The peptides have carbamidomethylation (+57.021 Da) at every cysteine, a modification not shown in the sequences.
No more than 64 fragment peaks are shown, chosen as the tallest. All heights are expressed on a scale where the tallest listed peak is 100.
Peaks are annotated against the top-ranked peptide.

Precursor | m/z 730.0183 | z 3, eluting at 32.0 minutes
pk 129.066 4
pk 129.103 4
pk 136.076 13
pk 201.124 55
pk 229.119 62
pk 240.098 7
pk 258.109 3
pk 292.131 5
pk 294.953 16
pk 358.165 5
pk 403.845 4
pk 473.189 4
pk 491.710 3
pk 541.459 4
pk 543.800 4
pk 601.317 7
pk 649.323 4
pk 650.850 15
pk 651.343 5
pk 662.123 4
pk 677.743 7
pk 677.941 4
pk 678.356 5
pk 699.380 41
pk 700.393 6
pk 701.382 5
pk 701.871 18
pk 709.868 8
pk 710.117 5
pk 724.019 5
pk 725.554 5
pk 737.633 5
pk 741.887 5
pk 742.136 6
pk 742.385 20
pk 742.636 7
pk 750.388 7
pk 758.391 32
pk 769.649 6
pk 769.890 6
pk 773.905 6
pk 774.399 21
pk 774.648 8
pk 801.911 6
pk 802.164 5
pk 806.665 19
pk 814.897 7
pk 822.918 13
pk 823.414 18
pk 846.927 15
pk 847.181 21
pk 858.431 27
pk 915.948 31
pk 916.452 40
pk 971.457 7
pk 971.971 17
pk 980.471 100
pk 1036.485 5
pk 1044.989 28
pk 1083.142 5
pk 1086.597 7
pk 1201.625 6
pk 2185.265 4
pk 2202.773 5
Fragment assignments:
m/z 699.380: y6
m/z 1086.597: y10
m/z 543.800: y10 2+
m/z 1201.625: y11
m/z 601.317: y11 2+
m/z 650.850: y12 2+
m/z 701.382: y13 2+
m/z 758.391: y14 2+
m/z 822.918: y15 2+
m/z 858.431: y16 2+
m/z 915.948: y17 2+
m/z 980.471: y18 2+
m/z 1044.989: y19 2+
m/z 229.119: b2
m/z 358.165: b3
m/z 473.189: b4
m/z 971.457: y18-H2O 2+
m/z 971.971: y18-NH3 2+
m/z 1036.485: y19-NH3 2+
m/z 201.124: a2
m/z 724.019: p-H2O 3+
m/z 240.098: internal QE-H2O
m/z 258.109: internal QE
m/z 823.414: y15 2+ isotope
m/z 916.452: y17 2+ isotope
ID: VEEDAENTVDTASKPGLQER
Est. probability: 0.99
Modifications: none | Theoretical neutral mass: 2187.0291 Da | Matched intensity: 64% | Cleavages seen: 11 of 19 | Protein match: Tubby-related protein 3 (TULP3, O75386) | Position in protein: 108-127 | Taxon: Homo sapiens | Measured neutral mass: 2187.033 Da

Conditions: The biological source of the sample is Homo sapiens. For these spectra the fragmentation method was HCD.